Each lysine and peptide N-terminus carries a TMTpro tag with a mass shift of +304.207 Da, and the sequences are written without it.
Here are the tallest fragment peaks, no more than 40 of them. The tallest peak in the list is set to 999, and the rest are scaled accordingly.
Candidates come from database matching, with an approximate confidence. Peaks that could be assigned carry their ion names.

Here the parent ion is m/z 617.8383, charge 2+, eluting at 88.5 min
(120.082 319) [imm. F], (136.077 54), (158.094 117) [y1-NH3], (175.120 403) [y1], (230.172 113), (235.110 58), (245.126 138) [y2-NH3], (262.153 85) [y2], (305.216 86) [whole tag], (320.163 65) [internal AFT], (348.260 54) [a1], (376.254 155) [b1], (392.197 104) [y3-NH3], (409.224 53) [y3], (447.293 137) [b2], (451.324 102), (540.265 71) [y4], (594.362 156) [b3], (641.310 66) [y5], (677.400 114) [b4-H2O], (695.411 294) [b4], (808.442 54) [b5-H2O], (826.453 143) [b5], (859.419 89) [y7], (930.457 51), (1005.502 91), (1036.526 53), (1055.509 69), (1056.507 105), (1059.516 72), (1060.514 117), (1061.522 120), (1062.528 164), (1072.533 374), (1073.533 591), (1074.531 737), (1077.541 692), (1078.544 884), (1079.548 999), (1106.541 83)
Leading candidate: AAFTMFSR
Probability correct: 0.99
Also possible: none close
Formula: C50[13C]7H88N12[15N]2O14S
Calculated monoisotopic mass: 1233.6501 Da
Share of listed intensity explained: 33%
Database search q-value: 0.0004
Protein match: Lysosomal protective protein (Ctsa, P16675)
Taxon: Mus musculus

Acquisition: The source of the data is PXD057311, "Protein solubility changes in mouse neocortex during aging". The specimen is from Mus musculus. Neocortex tissue fractions run on short gels, in-gel trypsin digestion, TMT 18-plex labelling, pooling, basic pH reverse phase fractionation, nano C18 LC-MS/MS (90 min gradient) in data-dependent HCD mode on an Orbitrap. Conditions of this sample: run type: fraction series; material: neocortex; fraction: basic pH fraction 30. Digestion of the proteins employed trypsin. MS2 spectra: HCD, acquired on Orbitrap Exploris 480.